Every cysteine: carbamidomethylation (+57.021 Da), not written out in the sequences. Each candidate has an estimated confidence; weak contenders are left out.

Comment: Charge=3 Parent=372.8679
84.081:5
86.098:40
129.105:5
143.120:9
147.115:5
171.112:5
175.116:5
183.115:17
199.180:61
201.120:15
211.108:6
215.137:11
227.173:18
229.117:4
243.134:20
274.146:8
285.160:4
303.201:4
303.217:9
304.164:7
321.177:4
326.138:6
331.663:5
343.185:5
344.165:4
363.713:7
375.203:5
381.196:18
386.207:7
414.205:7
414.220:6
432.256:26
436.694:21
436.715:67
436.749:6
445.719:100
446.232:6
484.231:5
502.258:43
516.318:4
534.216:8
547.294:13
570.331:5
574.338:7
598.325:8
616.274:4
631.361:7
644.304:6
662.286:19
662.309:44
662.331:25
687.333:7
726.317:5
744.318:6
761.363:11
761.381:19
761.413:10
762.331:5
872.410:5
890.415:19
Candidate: LIEVDDERK
Conf.: 0.99
Next best: none close
Chemical formula: C47H81N13O18 | Mass error: -0.3 ppm | Backbone bonds with an ion: 8 of 8 | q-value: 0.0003 | Source protein: Small ribosomal subunit protein eS6 (RPS6, P62753) | Protein positions: 15-23 | Taxon: Homo sapiens | Observed mass: 1115.582 Da | Residues whose order the peaks leave open: none
Ion assignments:
445.719 y7(2+)
436.715 y7-18(2+)
199.180 a2
662.309 y5
502.258 y8(2+)
86.098 L/I immonium
432.256 y3
243.134 int IE
761.381 y6
890.415 y7
381.196 y6(2+)
227.173 b2
547.294 y4
303.217 y2
274.146 y4(2+)
644.304 y5-18
211.108 int EV-18
872.410 y7-18
331.663 y5(2+)
147.115 y1
84.081 K-17 immonium
229.117 int EV

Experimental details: The sample analysed here came from Homo sapiens. The sample: strain: induced pluripotent stem cell line 606A1, passage 46; material: cell lysate. Protease used: trypsin. The peptides were measured on TripleTOF 5600.